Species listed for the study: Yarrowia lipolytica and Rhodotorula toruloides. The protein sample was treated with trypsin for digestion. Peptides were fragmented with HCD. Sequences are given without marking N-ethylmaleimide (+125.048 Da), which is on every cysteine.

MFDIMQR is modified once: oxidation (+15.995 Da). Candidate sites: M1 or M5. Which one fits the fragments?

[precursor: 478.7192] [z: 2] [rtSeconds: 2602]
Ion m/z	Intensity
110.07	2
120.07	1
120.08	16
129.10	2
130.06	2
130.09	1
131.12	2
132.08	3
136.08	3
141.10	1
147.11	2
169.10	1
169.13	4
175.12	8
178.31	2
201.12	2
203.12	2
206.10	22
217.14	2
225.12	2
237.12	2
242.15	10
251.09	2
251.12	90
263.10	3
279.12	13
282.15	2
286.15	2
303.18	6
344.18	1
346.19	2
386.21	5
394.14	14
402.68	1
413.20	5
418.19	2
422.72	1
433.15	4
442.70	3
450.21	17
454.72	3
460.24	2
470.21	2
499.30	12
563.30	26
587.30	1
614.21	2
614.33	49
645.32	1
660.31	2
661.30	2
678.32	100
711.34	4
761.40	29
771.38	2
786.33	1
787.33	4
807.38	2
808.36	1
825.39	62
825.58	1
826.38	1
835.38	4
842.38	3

The peptide is MFDIM[Oxidation]QR, with the modification on M5. On the basis of y4 at 563.30, y5 at 678.32 and y6 at 825.39, the site that fits is M5, not M1.

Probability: 0.99
Peak identities: 678.32 (y5), 251.12 (a2), 825.39 (y6), 614.33 (y5-CH4SO), 761.40 (y6-CH4SO), 563.30 (y4), 450.21 (y3), 120.08 (F immonium), 394.14 (b3), 279.12 (b2), 499.30 (y4-CH4SO), 175.12 (y1), 303.18 (y2), 413.20 (y6 2+), 386.21 (y3-CH4SO), 263.10 (internal-FD), 286.15 (y2-NH3), 282.15 (y4 2+), 660.31 (y5-H2O), 807.38 (y6-H2O), 661.30 (y5-NH3), 470.21 (parent-NH3 2+), 808.36 (y6-NH3)